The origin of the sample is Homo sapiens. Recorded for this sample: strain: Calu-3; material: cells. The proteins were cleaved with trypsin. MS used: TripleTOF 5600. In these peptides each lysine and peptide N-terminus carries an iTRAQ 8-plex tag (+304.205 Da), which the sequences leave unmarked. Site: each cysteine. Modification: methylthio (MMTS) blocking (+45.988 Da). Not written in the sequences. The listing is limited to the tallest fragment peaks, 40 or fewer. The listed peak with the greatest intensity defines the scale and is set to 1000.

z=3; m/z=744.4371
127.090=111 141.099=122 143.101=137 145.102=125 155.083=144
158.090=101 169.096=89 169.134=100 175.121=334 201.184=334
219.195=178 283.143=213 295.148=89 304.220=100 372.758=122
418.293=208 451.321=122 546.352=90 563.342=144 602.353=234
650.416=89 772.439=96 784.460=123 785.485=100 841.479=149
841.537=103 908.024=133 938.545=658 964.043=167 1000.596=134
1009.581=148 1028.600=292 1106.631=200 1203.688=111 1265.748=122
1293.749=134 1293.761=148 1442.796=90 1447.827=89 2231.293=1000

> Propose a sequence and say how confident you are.
* LQSRPAAPPAPGPGQLTLR | almost certain

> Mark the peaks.
| m/z | ion |
|---|---|
| 2231.293 | precursor |
| 938.545 | y9 |
| 175.121 | y1 |
| 1028.600 | b7 |
| 602.353 | y12²⁺ |
| 418.293 | b1 |
| 1106.631 | y11 |
| 964.043 | b17-NH3²⁺ |
| 841.479 | y8 |
| 1293.761 | b10 |
| 1009.581 | y10 |
| 563.342 | b8²⁺ |
| 784.460 | y7 |
| 1203.688 | y12 |
| 158.090 | y1-NH3 |
| 546.352 | b2 |
| 1442.796 | y15 |
| 169.096 | int(PA) |
| 1447.827 | b12 |